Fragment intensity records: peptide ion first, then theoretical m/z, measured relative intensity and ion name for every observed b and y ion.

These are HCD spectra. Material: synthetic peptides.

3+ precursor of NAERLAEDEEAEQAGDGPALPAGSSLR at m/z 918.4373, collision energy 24
```
175.119 : 4 y1
186.087 : 1 b2
288.203 : 1 y2
344.193 : 8 y7²⁺
375.235 : 3 y3
400.735 : 2 y8²⁺
462.267 : 2 y4
471.231 : 1 b4
484.780 : 7 y10²⁺
513.291 : 3 y11²⁺
519.289 : 6 y5
579.257 : 6 b10²⁺
584.315 : 3 b5
590.326 : 2 y6
599.315 : 2 y13²⁺
614.776 : 5 b11²⁺
634.833 : 3 y14²⁺
655.352 : 5 b6
679.297 : 8 b12²⁺
687.378 : 100 y7
743.326 : 9 b13²⁺
778.845 : 11 b14²⁺
784.395 : 7 b7
800.462 : 9 y8
807.356 : 2 b15²⁺
864.869 : 2 b16²⁺
893.380 : 6 b17²⁺
899.422 : 6 b8
968.552 : 18 y10
977.425 : 6 b19²⁺
1025.574 : 15 y11
1028.464 : 4 b9
1033.967 : 5 b20²⁺
1140.601 : 6 y12
1157.507 : 9 b10
1197.622 : 18 y13
1228.544 : 7 b11
1268.659 : 7 y14
1357.587 : 8 b12
1485.645 : 3 b13
1556.682 : 3 b14
1728.731 : 2 b16
1785.752 : 2 b17
```

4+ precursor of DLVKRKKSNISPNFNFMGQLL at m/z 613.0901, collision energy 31
```
132.102 : 86 y1
229.118 : 11 b2
245.186 : 43 y2
328.187 : 2 b3
370.742 : 1 b6²⁺
373.245 : 2 y3
423.926 : 8 b11³⁺
430.266 : 2 y4
434.790 : 2 b7²⁺
456.277 : 7 b12³⁺
456.282 : 7 b4
494.291 : 12 b13³⁺
543.314 : 20 b14³⁺
561.307 : 4 y5
581.328 : 52 b15³⁺
591.870 : 9 b10²⁺
613.326 : 100 y16³⁺
630.351 : 63 b16³⁺
635.385 : 41 b11²⁺
674.031 : 11 b17³⁺
693.039 : 27 b18³⁺
708.375 : 3 y6
735.725 : 27 b19³⁺
740.933 : 67 b13²⁺
741.081 : 4 y19³⁺
773.419 : 16 b20³⁺
814.468 : 31 b14²⁺
871.489 : 72 b15²⁺
945.023 : 60 b16²⁺
1010.543 : 11 b17²⁺
1039.054 : 15 b18²⁺
1103.083 : 19 b19²⁺
```

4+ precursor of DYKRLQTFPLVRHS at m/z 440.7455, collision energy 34
```
106.050 : 44 y1
243.109 : 16 y2
249.643 : 4 y4²⁺
279.098 : 6 b2
282.150 : 2 b4²⁺
306.185 : 2 y5²⁺
354.711 : 68 y6²⁺
399.210 : 43 y3
402.722 : 2 b6²⁺
428.245 : 8 y7²⁺
451.930 : 4 y11³⁺
453.246 : 20 b7²⁺
494.628 : 14 y12³⁺
498.278 : 100 y4
506.624 : 6 b12³⁺
526.780 : 28 b8²⁺
552.311 : 9 b13³⁺
563.294 : 2 b4
575.306 : 5 b9²⁺
611.362 : 41 y5
631.848 : 4 b10²⁺
676.378 : 5 b5
677.391 : 2 y11²⁺
681.382 : 3 b11²⁺
708.415 : 94 y6
741.439 : 3 y12²⁺
759.433 : 4 b12²⁺
804.436 : 5 b6
855.484 : 3 y7
905.484 : 4 b7
```

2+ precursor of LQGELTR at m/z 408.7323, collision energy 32
```
175.119 : 25 y1
242.150 : 12 b2
276.167 : 10 y2
352.190 : 1 y6²⁺
389.251 : 16 y3
428.214 : 1 b4
518.293 : 5 y4
575.315 : 100 y5
703.373 : 27 y6
```

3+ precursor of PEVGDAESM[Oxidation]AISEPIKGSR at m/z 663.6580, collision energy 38
```
175.119 : 26 y1
227.103 : 80 b2
262.151 : 3 y2
319.172 : 21 y3
326.171 : 17 b3
329.206 : 17 y6²⁺
437.243 : 4 y8²⁺
447.267 : 20 y4
498.219 : 11 b5
529.304 : 6 y10²⁺
560.352 : 7 y5
569.257 : 11 b6
646.337 : 9 y12²⁺
657.404 : 89 y6
698.299 : 13 b7
785.331 : 7 b8
786.447 : 16 y7
873.479 : 100 y8
986.563 : 25 y9
1057.600 : 20 y10
```

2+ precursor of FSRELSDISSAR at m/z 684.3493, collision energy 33
```
175.119 : 37 y1
235.108 : 7 b2
246.156 : 4 y2
333.188 : 4 y3
391.209 : 13 b3
418.201 : 3 b7²⁺
420.220 : 10 y4
474.743 : 2 b8²⁺
518.259 : 2 b9²⁺
520.251 : 6 b4
533.304 : 100 y5
567.299 : 9 y10²⁺
610.815 : 6 y11²⁺
633.336 : 4 b5
648.331 : 11 y6
720.367 : 3 b6
735.363 : 28 y7
835.394 : 95 b7
848.447 : 23 y8
948.479 : 11 b8
977.490 : 28 y9
1035.510 : 8 b9
1122.543 : 7 b10
1193.580 : 11 b11
```

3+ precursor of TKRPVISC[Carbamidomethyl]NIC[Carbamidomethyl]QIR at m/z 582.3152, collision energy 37
```
175.119 : 79 y1
242.156 : 4 b4²⁺
288.203 : 6 y2
348.232 : 5 b6²⁺
386.251 : 7 b3
416.262 : 21 y3
525.745 : 8 y8²⁺
576.292 : 100 y4
582.287 : 68 y9²⁺
689.376 : 29 y5
695.456 : 18 b6
758.398 : 7 y12²⁺
782.488 : 8 b7
803.419 : 41 y6
963.450 : 18 y7
1050.482 : 21 y8
1056.562 : 18 b9
```

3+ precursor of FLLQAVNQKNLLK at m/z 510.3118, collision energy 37
```
147.113 : 85 y1
260.197 : 47 y2
261.160 : 99 b2
373.281 : 13 y3
374.244 : 2 b3
429.264 : 19 y7²⁺
478.798 : 16 y8²⁺
487.324 : 47 y4
514.317 : 37 y9²⁺
573.340 : 3 b5
578.346 : 18 y10²⁺
615.419 : 43 y5
634.888 : 35 y11²⁺
635.369 : 27 b11²⁺
691.430 : 3 y12²⁺
743.477 : 24 y6
857.520 : 88 y7
956.589 : 49 y8
1027.626 : 100 y9
1155.684 : 7 y10
```

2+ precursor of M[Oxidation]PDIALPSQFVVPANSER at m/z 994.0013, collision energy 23
```
175.119 : 2 y1
245.095 : 3 b2
304.162 : 1 y2
360.122 : 2 b3
391.194 : 3 y3
473.206 : 19 b4
505.237 : 2 y4
544.244 : 28 b5
576.274 : 1 y5
657.328 : 89 b6
665.841 : 4 y12²⁺
673.326 : 85 y6
722.383 : 3 y13²⁺
754.380 : 2 b7
772.395 : 17 y7
841.412 : 1 b8
871.463 : 6 y8
871.957 : 2 y16²⁺
920.484 : 1 y17²⁺
969.471 : 5 b9
1018.532 : 8 y9
1116.539 : 3 b10
1146.590 : 2 y10
1215.608 : 10 b11
1233.622 : 2 y11
1314.676 : 36 b12
1330.675 : 100 y12
1443.759 : 13 y13
1514.796 : 9 y14
1627.880 : 1 y15
```

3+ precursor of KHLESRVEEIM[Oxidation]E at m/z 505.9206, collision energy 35
```
148.060 : 37 y1
266.161 : 10 b2
295.096 : 14 y2
376.214 : 2 b6²⁺
379.245 : 3 b3
408.180 : 1 y3
425.748 : 1 b7²⁺
490.270 : 10 b8²⁺
508.288 : 2 b4
554.791 : 100 b9²⁺
611.333 : 56 b10²⁺
684.851 : 6 b11²⁺
751.421 : 1 b6
979.532 : 1 b8
1108.575 : 9 b9
1221.659 : 1 b10
```

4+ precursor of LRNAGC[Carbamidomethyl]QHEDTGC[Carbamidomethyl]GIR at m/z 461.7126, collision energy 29
```
144.605 : 1 y2²⁺
173.116 : 2 y3²⁺
175.119 : 19 y1
228.140 : 3 b4²⁺
253.131 : 17 y4²⁺
256.651 : 3 b5²⁺
270.192 : 2 b2
281.642 : 2 y5²⁺
288.203 : 9 y2
336.666 : 2 b6²⁺
345.224 : 100 y3
384.235 : 7 b3
394.509 : 4 b10³⁺
428.191 : 3 b11³⁺
447.198 : 3 b12³⁺
469.225 : 10 b8²⁺
505.255 : 49 y4
512.294 : 8 b5
522.730 : 1 y9²⁺
533.746 : 16 b9²⁺
562.277 : 18 y5
577.586 : 2 y15³⁺
591.259 : 55 b10²⁺
641.783 : 23 b11²⁺
663.324 : 1 y6
666.775 : 3 y11²⁺
670.294 : 43 b12²⁺
672.325 : 3 b6
695.285 : 2 y12²⁺
778.351 : 2 y7
778.820 : 1 b14²⁺
800.383 : 5 b7
907.394 : 1 y8
937.442 : 2 b8
```

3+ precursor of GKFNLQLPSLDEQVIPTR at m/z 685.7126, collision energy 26
```
175.119 : 4 y1
186.124 : 5 b2
187.113 : 3 y3²⁺
243.655 : 2 y4²⁺
276.167 : 2 y2
280.663 : 1 b5²⁺
293.190 : 1 y5²⁺
333.192 : 1 b3
344.692 : 2 b6²⁺
357.219 : 4 y6²⁺
373.219 : 100 y3
401.235 : 2 b7²⁺
421.740 : 1 y7²⁺
447.235 : 2 b4
449.761 : 1 b8²⁺
479.254 : 1 y8²⁺
486.303 : 71 y4
493.277 : 2 b9²⁺
549.819 : 1 b10²⁺
560.319 : 9 b5
579.312 : 1 y10²⁺
585.372 : 57 y5
607.332 : 4 b11²⁺
627.838 : 56 y11²⁺
671.854 : 7 b12²⁺
684.380 : 12 y12²⁺
688.378 : 19 b6
713.430 : 30 y6
735.883 : 12 b13²⁺
748.409 : 1 y13²⁺
785.417 : 16 b14²⁺
801.462 : 54 b7
841.959 : 4 b15²⁺
842.473 : 16 y7
890.486 : 1 b16²⁺
898.515 : 1 b8
957.500 : 20 y8
985.547 : 8 b9
1070.584 : 3 y9
1098.631 : 8 b10
1157.616 : 5 y10
1213.658 : 8 b11
1254.669 : 8 y11
1342.700 : 5 b12
1367.753 : 1 y12
1470.759 : 2 b13
1569.827 : 1 b14
1682.911 : 1 b15
```

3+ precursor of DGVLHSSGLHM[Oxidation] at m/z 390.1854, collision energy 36
```
166.053 : 40 y1
173.056 : 20 b2
208.602 : 1 y3²⁺
237.112 : 3 y4²⁺
272.124 : 5 b3
280.628 : 1 y5²⁺
303.112 : 58 y2
348.669 : 1 b7²⁺
392.674 : 100 y7²⁺
416.196 : 6 y3
449.216 : 45 y8²⁺
473.218 : 18 y4
498.750 : 4 y9²⁺
527.261 : 7 y10²⁺
560.250 : 14 y5
647.282 : 48 y6
784.341 : 8 y7
897.425 : 2 y8
```